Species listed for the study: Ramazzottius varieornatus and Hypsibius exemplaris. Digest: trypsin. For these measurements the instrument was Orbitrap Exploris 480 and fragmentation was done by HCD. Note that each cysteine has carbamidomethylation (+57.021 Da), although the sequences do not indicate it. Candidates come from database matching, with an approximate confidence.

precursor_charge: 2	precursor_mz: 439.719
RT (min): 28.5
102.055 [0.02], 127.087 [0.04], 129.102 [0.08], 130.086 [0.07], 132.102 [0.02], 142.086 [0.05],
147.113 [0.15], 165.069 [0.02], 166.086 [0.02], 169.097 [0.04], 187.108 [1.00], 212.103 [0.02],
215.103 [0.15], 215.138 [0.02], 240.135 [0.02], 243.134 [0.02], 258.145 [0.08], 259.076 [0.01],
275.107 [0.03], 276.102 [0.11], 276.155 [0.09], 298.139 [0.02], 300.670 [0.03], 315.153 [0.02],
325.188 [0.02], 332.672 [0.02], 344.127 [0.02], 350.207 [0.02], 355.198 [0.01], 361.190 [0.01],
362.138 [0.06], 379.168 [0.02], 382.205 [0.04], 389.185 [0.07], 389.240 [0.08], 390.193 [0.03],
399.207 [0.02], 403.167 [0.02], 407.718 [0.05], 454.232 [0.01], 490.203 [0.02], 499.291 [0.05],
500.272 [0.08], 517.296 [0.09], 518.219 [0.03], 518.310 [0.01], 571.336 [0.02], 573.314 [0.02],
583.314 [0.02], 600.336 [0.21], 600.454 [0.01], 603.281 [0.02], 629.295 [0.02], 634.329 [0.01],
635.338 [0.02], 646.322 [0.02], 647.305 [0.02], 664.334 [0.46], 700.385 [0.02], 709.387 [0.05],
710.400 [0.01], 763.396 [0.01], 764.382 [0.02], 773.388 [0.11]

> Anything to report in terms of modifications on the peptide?
Yes. On the peptide: oxidation on M3.

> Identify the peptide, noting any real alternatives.
DVM[Oxidation]QIEK (0.99)

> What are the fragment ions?
187.108,a_2
664.334,y_5
600.336,y_5-CH4SO
215.103,b_2
147.113,y_1
276.102,int. M[Oxidation]Q
276.155,y_2
517.296,y_4
389.240,y_3
500.272,y_4-NH3
129.102,y_1-H2O
258.145,y_2-H2O
130.086,y_1-NH3
389.185,int. M[Oxidation]QI
362.138,b_3
407.718,parent-CH4SO(2+)
499.291,y_4-H2O
382.205,y_6(2+)
300.670,y_5-CH4SO(2+)
102.055,E immonium
350.207,y_6-CH4SO(2+)
215.138,int. IE-CO
332.672,y_5(2+)
344.127,b_3-H2O
646.322,y_5-H2O
243.134,int. IE
603.281,b_5
647.305,y_5-NH3
298.139,b_3-CH4SO
763.396,y_6

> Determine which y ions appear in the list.
y1, y2, y3, y4, y5 and y6.